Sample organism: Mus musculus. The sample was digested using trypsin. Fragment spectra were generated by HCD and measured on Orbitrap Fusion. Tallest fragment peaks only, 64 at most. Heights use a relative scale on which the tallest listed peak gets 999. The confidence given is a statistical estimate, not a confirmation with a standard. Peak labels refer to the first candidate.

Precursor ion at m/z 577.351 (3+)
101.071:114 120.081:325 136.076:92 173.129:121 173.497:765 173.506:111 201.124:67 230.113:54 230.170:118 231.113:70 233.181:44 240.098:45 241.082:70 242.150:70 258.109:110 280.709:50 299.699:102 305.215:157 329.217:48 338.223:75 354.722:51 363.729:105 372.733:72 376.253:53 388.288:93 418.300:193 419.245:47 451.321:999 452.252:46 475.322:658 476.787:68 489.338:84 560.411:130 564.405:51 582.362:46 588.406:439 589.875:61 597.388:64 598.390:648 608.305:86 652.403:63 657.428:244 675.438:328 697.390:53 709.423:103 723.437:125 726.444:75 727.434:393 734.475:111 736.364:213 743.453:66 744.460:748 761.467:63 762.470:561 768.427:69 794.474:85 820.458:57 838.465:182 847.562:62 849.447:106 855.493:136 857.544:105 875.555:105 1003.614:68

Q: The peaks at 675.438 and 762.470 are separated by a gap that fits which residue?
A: The spacing comes out at 87.032. That corresponds to serine (S), residue mass 87.032.

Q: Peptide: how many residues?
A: 10 residues long.

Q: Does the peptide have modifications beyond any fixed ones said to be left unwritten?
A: Yes, it carries a TMTpro tag on the N-terminus and a TMTpro tag on K10.

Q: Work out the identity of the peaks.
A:
451.321,y1
598.390,y2
299.699,y2(2+)
727.434,y3
855.493,y4
418.300,b1
475.322,b2
588.406,b3
675.438,b4
762.470,b5
875.555,b6
1003.614,b7
709.423,y3-H2O
838.465,y4-NH3
419.245,y4-H2O(2+)
657.428,b4-H2O
744.460,b5-H2O
857.544,b6-H2O
560.411,a3
734.475,a5
847.562,a6
173.129,internal IS-CO
201.124,internal IS
230.113,internal QE-CO
240.098,internal QE-H2O
242.150,internal LQ
258.109,internal QE
101.071,immonium Q
120.081,immonium F
305.215,cleaved tag

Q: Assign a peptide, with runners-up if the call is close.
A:
  [TMTpro]-LGISSLQEFK[TMTpro] 99%

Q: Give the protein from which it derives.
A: Tumor protein D52 (Tpd52, Q62393), residues 110 to 119.

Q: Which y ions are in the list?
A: y1, y2, y3 and y4.

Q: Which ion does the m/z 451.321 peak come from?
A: m/z 451.321 is y1: the last residue (K), charge 1+.

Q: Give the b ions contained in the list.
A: b1, b2, b3, b4, b5, b6 and b7.